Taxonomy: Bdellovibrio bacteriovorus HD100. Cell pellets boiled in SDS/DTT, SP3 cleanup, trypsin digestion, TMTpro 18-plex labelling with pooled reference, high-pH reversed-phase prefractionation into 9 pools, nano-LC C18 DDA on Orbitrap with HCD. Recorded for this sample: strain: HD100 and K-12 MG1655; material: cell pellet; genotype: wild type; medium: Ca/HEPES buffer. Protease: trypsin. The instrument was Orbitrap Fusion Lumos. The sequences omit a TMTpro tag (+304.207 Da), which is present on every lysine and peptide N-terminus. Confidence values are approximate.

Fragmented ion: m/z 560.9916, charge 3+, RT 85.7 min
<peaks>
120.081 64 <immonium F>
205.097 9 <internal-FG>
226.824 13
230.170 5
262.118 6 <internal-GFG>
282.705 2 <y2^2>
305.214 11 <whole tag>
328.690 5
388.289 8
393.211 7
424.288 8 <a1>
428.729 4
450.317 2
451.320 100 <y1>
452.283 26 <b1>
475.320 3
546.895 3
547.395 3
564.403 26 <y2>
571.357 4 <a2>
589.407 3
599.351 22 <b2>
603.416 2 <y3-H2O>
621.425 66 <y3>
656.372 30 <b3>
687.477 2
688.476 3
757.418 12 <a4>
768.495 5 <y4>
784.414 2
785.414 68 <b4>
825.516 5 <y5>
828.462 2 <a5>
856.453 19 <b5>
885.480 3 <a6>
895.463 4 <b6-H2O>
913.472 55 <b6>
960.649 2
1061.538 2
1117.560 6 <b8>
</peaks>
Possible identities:
* FFGEAGFGLK	99%
Modified residues: only the fixed ones | Elemental formula: C69[13C]14H123N13[15N]4O19 | Precursor mass error: -0.2 ppm | Backbone bonds with an ion: 9 of 9 | Protein match: Uncharacterized protein (Bd0498, Q6MQH0) | Position in protein: 577-586 | Protein's organism: Bdellovibrio bacteriovorus | Residues the ladder does not order: none